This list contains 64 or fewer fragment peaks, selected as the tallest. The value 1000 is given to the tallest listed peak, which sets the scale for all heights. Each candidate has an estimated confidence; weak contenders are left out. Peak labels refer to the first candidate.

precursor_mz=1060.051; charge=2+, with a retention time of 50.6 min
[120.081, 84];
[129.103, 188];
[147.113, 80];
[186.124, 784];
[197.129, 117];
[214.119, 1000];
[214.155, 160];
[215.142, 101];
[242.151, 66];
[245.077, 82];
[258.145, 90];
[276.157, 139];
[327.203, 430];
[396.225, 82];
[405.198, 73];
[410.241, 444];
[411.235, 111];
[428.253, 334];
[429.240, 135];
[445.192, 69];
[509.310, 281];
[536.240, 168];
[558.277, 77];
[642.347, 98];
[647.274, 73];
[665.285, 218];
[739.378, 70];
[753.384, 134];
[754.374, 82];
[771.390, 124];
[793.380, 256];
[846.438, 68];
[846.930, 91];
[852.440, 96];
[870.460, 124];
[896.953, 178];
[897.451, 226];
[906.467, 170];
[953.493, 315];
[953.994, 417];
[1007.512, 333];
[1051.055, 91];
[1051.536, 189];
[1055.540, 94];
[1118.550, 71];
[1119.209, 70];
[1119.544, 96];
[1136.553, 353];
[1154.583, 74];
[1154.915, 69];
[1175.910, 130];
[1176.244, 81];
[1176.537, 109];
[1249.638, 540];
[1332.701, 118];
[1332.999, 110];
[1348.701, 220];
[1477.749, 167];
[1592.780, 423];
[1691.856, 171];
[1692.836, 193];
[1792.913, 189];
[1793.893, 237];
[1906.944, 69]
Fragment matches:
147.113 → y1 +K
276.157 → y2 +E
405.198 → y3 +E
536.240 → y4 +M
665.285 → y5 +E
793.380 → y6 +K
906.467 → y7 +L
1007.512 → y8 +T
1136.553 → y9 +E
1249.638 → y10 +L
1348.701 → y11 +V
1477.749 → y12 +E
739.378 → y12^2
1592.780 → y13 +D
1691.856 → y14 +V
896.953 → y15^2 +T
953.493 → y16^2 +L
214.119 → b2 +NV
327.203 → b3 +L
428.253 → b4 +T
642.347 → b6 +VD
771.390 → b7 +E
870.460 → b8 +V
129.103 → y1-18
258.145 → y2-18
647.274 → y5-18
1118.550 → y9-18
410.241 → b4-18
509.310 → b5-18
753.384 → b7-18
186.124 → a2
1051.536 → p-17^2
245.077 → int DE
445.192 → int TVDE
897.451 → y15^2 isotope
953.994 → y16^2 isotope
1119.544 → y9-18 isotope
Possible identities:
1. NVLTVDEVLETLKEMEEK, 99%
Cleavages seen: 16 of 17 | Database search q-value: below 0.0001 | Precursor neutral mass: 2118.087 Da | Residues whose order the peaks leave open: N1-V2

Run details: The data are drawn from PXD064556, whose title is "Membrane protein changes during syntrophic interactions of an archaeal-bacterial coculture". Species in the dataset: Nitratidesulfovibrio vulgaris str. Hildenborough and Methanococcus maripaludis S2. The proteins were cleaved with trypsin. The measurements used Orbitrap Exploris 480 as the mass spectrometer and HCD for fragmentation.